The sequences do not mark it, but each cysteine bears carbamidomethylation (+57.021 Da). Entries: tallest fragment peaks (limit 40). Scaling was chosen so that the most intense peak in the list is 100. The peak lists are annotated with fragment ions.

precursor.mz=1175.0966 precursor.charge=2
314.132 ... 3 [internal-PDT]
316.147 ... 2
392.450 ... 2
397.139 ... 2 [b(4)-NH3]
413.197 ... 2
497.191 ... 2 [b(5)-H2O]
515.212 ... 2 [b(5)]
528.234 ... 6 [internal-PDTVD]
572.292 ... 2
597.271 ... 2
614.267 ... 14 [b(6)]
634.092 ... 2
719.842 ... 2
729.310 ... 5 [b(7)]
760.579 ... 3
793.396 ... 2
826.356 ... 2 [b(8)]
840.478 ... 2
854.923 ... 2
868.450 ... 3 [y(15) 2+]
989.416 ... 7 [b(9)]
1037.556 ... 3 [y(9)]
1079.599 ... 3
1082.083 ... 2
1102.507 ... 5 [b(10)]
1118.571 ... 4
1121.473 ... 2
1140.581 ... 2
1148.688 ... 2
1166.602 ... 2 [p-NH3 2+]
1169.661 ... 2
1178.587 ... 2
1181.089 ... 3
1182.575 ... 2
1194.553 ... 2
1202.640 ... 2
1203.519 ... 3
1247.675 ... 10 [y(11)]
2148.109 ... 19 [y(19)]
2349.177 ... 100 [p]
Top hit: NSPDTVDPYLPIIMLTGFAER
Reliability: 90%
Monoisotopic mass: 2348.1722 Da | Error: +2.7 ppm | Explained intensity: 77% | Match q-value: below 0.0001 | From protein: Single domain receiver protein CleC (cleC, A0A0H3CBT5) | Residues the ladder does not order: N1-S2, P3-T5, P11-I12, I13-R21

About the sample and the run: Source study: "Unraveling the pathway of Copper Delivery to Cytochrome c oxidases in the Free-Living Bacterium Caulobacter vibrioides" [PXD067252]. The material is from Caulobacter vibrioides NA1000. Recorded for this sample: strain: NA1000; material: whole cells. Protein digestion was performed with trypsin. Acquisition was done on timsTOF Pro.